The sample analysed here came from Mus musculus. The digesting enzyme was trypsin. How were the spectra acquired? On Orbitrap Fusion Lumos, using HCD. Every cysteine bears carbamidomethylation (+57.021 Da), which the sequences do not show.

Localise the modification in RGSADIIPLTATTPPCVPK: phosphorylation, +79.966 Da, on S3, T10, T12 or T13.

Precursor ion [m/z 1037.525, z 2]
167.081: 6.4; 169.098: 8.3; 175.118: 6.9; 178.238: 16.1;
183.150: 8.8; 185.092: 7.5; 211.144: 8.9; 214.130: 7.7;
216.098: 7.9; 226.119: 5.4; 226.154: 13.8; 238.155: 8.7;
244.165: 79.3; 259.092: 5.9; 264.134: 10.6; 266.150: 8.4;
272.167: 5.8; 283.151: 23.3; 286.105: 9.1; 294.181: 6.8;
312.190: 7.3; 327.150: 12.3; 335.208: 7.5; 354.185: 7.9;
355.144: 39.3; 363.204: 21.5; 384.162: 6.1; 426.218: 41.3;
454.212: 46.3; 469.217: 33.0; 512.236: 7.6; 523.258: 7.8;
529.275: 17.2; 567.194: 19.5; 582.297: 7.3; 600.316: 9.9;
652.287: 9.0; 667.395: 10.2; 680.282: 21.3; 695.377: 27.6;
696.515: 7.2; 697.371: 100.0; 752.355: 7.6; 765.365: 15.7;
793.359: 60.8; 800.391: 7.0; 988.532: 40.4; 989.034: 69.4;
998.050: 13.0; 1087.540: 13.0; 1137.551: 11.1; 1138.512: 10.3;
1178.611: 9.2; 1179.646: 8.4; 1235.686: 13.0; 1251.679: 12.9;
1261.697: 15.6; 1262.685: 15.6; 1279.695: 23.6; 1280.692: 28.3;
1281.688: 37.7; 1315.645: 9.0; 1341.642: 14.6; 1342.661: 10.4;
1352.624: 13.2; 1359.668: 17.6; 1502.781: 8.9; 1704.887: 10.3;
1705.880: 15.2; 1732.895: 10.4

The site is S3, that is, RGS(ph)ADIIPLTATTPPCVPK. S3 accounts for b6 at 680.282, b7 at 793.359 and y12 at 1281.688, which T10 cannot do. On the basis of b6 at 680.282, b7 at 793.359 and y12 at 1281.688, the site that fits is S3, not T12. S3 accounts for b6 at 680.282, b7 at 793.359 and y12 at 1281.688, which T13 cannot do.

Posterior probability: 99%
Fragment matches: 697.371 [y6]; 244.165 [y2]; 989.034 [parent-H3PO4++ 13C]; 793.359 [b7]; 454.212 [int PPCV]; 988.532 [parent-H3PO4++]; 355.144 [int PPC]; 1281.688 [y12]; 469.217 [b5-H3PO4]; 1280.692 [b13-H3PO4 13C]; 695.377 [b7-H3PO4]; 1279.695 [b13-H3PO4]; 283.151 [b3-H3PO4]; 680.282 [b6]; 567.194 [b5]; 1359.668 [b13-H2O]; 765.365 [a7]; 226.154 [y2-H2O]; 1732.895 [b17-H3PO4]; 600.316 [y5]; 211.144 [int IP]; 183.150 [int IP-CO]; 354.185 [b4-H3PO4]; 214.130 [b2]; 312.190 [int PLT]; 582.297 [b6-H3PO4]; 294.181 [int PLT-H2O]